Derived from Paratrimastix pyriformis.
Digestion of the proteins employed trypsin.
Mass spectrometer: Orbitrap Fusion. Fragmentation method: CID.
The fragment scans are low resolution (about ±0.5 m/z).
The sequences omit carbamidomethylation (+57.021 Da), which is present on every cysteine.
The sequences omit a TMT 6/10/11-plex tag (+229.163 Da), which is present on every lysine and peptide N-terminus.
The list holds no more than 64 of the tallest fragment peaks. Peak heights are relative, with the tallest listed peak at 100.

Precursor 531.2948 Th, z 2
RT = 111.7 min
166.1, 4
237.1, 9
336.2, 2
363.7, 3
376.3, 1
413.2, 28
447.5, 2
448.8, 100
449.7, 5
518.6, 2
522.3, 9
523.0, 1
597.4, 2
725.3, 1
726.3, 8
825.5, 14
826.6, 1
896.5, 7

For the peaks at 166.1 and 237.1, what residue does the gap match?
A residue mass of 71.0, that of alanine (A), matches the observed gap of 71.0.

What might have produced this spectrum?
NGPVEVAF
Estimated confidence: 99%

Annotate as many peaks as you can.
166.1 y1+, 237.1 y2+, 336.2 y3+, 522.3 prec-H2O++, 597.4 b4+, 726.3 b5+, 825.5 b6+, 826.6 b6+ isotope, 896.5 b7+

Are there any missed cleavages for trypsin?
It has none.

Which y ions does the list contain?
y1, y2 and y3.